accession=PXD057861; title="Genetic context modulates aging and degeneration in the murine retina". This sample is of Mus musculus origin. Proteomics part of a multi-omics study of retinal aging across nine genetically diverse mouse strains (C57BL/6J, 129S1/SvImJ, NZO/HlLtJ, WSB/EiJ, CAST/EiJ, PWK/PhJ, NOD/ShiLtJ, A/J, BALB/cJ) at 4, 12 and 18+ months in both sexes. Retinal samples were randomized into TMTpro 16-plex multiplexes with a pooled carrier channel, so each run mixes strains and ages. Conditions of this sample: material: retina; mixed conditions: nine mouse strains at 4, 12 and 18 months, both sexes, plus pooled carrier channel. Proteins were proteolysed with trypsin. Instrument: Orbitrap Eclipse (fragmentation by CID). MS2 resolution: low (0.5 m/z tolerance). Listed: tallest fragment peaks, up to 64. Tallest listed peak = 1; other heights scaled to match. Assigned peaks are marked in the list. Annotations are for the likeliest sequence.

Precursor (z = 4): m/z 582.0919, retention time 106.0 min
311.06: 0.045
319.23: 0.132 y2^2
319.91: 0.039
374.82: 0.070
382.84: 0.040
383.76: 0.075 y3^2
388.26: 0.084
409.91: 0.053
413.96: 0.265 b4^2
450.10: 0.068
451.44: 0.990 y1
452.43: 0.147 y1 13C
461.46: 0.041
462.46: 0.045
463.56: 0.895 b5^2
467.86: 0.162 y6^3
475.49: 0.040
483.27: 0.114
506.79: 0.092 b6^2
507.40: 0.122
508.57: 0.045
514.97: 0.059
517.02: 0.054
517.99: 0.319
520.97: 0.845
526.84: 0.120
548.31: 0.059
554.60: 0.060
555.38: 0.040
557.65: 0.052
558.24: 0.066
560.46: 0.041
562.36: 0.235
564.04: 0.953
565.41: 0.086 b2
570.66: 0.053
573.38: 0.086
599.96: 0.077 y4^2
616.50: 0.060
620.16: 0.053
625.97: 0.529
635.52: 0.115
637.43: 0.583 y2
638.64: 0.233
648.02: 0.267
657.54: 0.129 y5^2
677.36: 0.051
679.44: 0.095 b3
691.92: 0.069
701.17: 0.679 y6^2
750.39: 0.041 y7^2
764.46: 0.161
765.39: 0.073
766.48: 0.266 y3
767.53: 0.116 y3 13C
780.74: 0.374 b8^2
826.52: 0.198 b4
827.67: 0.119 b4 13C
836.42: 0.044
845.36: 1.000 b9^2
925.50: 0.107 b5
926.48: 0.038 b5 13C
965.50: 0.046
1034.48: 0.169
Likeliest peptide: (+304.21)-FINFVSDK(+304.21)EWK(+304.21)
Confidence in the match: almost certain
Chemical formula: C92[13C]21H172N18[15N]6O27
Precursor error: +1.5 ppm
Intensity explained: 54%
Cleavages seen: 9 of 10
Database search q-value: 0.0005
Organism: Mus musculus
Observed mass: 2324.338 Da
Termini: one end was not made by the enzyme